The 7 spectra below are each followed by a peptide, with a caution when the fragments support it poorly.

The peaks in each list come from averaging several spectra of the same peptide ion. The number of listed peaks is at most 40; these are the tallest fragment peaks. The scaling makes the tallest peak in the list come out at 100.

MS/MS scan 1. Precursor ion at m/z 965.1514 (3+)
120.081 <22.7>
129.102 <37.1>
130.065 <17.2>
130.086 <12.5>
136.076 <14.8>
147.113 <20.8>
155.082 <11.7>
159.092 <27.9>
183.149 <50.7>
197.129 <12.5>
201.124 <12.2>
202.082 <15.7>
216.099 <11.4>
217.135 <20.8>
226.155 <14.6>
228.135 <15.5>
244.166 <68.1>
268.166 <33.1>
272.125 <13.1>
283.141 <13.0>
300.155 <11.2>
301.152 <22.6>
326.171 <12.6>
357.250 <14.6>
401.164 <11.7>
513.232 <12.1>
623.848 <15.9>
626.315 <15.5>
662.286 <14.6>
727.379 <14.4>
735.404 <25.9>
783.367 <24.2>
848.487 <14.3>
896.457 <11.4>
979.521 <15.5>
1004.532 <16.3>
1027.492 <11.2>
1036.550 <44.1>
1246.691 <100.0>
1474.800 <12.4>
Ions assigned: 147.113 y1, 244.166 y2, 357.250 y3, 735.404 y6, 848.487 y7, 979.521 y8, 1036.550 y9, 1246.691 y11, 623.848 y11^2, 1474.800 y13, 202.082 b2, 301.152 b3, 662.286 b6, 129.102 y1-H2O, 130.086 y1-NH3, 226.155 y2-H2O, 283.141 b3-H2O, 513.232 b5-H2O, 201.124 int. IS, 216.099 int. SQ, 268.166 int. PLG, 272.125 int. GVD, 300.155 int. LEG, 326.171 int. DIP, 401.164 int. EGVD, 136.076 imm Y
Putative peptide: NSVETMMLN(deam)LEGVDIPLGMISQYLPK [0.90]
Modified residues: deamidation on N9; Formula: C127H209N29O41S3; Intensity explained: 69%

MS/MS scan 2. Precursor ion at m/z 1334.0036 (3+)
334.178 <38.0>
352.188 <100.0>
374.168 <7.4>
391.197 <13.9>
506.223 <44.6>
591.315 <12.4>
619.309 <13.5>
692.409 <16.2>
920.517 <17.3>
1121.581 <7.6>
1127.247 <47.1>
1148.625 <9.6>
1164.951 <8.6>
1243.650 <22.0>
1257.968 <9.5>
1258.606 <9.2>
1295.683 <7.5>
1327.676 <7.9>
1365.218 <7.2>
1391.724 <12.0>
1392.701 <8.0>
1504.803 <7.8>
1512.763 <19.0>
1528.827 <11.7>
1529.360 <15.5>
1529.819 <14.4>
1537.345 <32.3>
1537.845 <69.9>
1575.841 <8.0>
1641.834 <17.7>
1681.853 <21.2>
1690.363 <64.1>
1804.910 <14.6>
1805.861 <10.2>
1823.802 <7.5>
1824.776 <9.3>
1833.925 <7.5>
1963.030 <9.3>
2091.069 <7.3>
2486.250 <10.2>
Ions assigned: 692.409 y5, 920.517 y7, 1148.625 y9, 1392.701 y11, 391.197 b3, 506.223 b4, 619.309 b5, 1512.763 b13, 374.168 b3-NH3, 591.315 a5
Putative peptide: NLYDLPPEEAKEIPQ(deam)VAGSLEEALN(deam)ELDLDREFLK [0.90]
Modified residues: deamidation on Q15 and deamidation on N25; Formula: C178H279N41O63; Intensity explained: 21%; Protein match: Glutamine synthetase (glnA, P0A9C5); Species: Escherichia coli

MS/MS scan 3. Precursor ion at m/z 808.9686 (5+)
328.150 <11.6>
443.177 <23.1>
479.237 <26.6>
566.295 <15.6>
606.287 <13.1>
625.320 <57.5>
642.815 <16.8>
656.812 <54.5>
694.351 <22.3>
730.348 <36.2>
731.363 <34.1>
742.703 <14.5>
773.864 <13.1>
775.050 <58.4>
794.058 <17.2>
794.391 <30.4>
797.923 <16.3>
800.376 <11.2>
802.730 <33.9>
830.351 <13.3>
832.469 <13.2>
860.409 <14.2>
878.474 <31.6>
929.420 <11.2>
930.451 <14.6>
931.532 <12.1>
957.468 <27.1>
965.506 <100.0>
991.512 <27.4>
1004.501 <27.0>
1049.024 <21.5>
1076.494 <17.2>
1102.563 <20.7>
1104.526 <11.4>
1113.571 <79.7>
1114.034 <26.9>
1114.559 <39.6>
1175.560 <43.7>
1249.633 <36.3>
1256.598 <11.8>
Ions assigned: 731.363 y7, 860.409 y8, 957.468 y9, 479.237 y9^2, 1256.598 y12
Putative peptide: MYGEKQENVYYYITTLNENYHMPAMPEGAEEGIR [0.60]

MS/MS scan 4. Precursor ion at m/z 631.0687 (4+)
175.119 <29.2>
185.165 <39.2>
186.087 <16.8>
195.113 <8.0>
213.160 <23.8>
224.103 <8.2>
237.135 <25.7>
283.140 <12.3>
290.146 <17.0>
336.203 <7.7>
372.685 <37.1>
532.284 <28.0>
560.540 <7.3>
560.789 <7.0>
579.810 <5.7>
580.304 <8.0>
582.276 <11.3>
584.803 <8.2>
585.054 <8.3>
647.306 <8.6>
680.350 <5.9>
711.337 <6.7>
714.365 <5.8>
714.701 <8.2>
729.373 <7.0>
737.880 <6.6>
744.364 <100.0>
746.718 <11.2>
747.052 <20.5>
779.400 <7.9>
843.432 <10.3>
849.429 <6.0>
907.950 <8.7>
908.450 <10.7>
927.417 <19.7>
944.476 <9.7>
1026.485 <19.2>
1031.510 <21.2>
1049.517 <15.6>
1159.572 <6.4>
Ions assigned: 175.119 y1, 290.146 y2, 532.284 y4, 647.306 y5, 744.364 y6, 372.685 y6^2, 843.432 y7, 944.476 y8, 1031.510 y9, 1159.572 y10, 907.950 y16^2, 714.365 y19^3, 746.718 y20^3, 195.113 int. PP, 714.701 y19^3 isotope, 747.052 y20^3 isotope, 908.450 y16^2 isotope
Putative peptide: N(deam)APPPTKPVETQTQSTVPDKNDR [0.95]
Modified residues: deamidation on N1; Formula: C106H173N31O40; Intensity explained: 55%; Protein match: LPS-assembly lipoprotein LptM (lptM, P0ADN6); Species: Escherichia coli

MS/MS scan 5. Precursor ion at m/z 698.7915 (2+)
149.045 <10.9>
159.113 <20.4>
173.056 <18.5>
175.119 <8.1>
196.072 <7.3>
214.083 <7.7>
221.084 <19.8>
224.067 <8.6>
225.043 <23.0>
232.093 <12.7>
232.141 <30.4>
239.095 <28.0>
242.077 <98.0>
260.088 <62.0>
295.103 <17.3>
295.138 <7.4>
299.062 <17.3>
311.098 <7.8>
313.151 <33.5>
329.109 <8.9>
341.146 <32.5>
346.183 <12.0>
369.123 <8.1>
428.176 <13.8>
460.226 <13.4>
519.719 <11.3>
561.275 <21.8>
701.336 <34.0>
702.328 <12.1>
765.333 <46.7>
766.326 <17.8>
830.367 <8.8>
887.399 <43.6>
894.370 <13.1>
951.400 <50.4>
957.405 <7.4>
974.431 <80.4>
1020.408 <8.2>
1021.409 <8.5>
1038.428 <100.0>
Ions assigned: 175.119 y1, 232.141 y2, 346.183 y3, 460.226 y4, 561.275 y5, 765.333 y7, 894.370 y8, 951.400 y9, 1038.428 y10, 519.719 y10^2, 173.056 b2, 260.088 b3, 701.336 y7-CH4SO, 830.367 y8-CH4SO, 887.399 y9-CH4SO, 974.431 y10-CH4SO, 1020.408 y10-H2O, 1021.409 y10-NH3, 242.077 b3-H2O, 341.146 b4-H2O, 428.176 b5-H2O, 232.093 a3, 702.328 y7-CH4SO isotope, 766.326 y7 isotope
Putative peptide: N(deam)GSVSGEGM(ox)TNNGR [0.99]
Modified residues: deamidation on N1 and oxidation on M9; Formula: C51H85N19O25S; Intensity explained: 76%

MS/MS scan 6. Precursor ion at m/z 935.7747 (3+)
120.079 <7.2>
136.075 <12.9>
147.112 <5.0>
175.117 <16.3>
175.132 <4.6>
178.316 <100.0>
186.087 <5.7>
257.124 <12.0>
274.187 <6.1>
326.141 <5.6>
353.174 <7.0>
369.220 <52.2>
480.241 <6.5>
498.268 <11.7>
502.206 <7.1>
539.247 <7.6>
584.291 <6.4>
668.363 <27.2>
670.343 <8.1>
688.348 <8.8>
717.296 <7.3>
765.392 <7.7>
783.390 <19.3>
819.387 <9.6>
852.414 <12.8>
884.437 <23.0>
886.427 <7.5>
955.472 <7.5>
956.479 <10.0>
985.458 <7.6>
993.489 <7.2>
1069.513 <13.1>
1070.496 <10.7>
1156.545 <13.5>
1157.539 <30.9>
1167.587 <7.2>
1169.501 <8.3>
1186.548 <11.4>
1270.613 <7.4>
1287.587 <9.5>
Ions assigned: 175.117 y1, 369.220 y3, 668.363 y6, 783.390 y7, 884.437 y8, 955.472 y9, 1070.496 y10, 1157.539 y11, 1270.613 y12, 688.348 b7, 819.387 b8, 1186.548 y23-NH3^2, 985.458 b10-H2O, 502.206 int. PSETS
Putative peptide: N(deam)STLSALMPSETSSQISN(deam)ATN(deam)GIEPPR [0.90]
Modified residues: deamidation on N1, deamidation on N18 and deamidation on N21; Formula: C115H189N31O48S; Intensity explained: 44%; Protein match: Ribonucleoside-diphosphate reductase 1 subunit alpha (nrdA, P00452); Species: Escherichia coli

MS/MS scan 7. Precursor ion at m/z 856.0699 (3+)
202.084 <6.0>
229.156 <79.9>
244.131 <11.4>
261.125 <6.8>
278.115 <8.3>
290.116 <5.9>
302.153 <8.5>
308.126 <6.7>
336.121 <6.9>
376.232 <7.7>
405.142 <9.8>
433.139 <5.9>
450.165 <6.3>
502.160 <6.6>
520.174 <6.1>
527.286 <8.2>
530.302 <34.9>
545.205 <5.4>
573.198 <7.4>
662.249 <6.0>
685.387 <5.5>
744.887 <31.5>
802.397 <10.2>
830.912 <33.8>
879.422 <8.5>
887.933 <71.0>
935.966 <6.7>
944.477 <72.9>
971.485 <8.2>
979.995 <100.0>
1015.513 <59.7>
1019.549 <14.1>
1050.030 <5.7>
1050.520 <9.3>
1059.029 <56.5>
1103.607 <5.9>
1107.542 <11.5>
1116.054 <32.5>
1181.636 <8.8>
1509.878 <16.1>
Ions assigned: 744.887 y12^2, 802.397 y13^2, 830.912 y14^2, 887.933 y15^2, 944.477 y16^2, 979.995 y17^2, 1015.513 y18^2, 1059.029 y19^2, 1116.054 y20^2, 336.121 b3, 450.165 b4, 879.422 y15-NH3^2, 935.966 y16-NH3^2, 971.485 y17-NH3^2, 1050.030 y19-H2O^2, 1050.520 y19-NH3^2, 1107.542 y20-NH3^2, 433.139 b4-NH3, 520.174 b5-NH3, 662.249 b7-NH3, 308.126 a3, 202.084 int. NS, 278.115 int. YN
Putative peptide: N(deam)GYNSAALNGDMNQALREQTLER [0.90]
Modified residues: deamidation on N1; Formula: C104H168N34O40S; Intensity explained: 70%; Protein match: ATP-dependent RNA helicase DeaD (deaD, P0A9P6); Species: Escherichia coli

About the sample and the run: Sample origin: Escherichia coli. Fragmentation used: HCD.